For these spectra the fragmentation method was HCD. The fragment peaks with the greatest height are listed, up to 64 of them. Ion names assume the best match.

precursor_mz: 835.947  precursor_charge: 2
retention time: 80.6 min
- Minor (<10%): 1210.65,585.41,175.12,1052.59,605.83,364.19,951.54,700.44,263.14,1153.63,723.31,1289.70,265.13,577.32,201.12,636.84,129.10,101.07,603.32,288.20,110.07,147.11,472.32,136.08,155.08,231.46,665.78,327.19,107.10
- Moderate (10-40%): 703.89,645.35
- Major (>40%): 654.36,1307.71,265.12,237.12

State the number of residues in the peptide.
A total of 15 residues.

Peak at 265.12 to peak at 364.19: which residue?
Subtraction gives 99.07, which matches the residue mass of valine (V) (99.07).

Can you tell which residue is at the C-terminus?
Arginine, i.e. R.

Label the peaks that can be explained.
immonium H 110.07 | immonium Y 136.08 | int PG 155.08 | y1 175.12 | a2 237.12 | int YV 263.14 | b2 265.12 | y2 288.20 | b3 364.19 | y4 472.32 | y10++ 577.32 | y5 585.41 | y11++ 605.83 | y12-H2O++ 645.35 | y12++ 654.36 | y6 700.44 | y13++ 703.89 | y8 951.54 | y9 1052.59 | y10 1153.63 | y11 1210.65 | y12-H2O 1289.70 | y12 1307.71

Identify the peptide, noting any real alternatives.
TYVPGTTNHDIALLR
Match confidence: secure
Alternatives: none found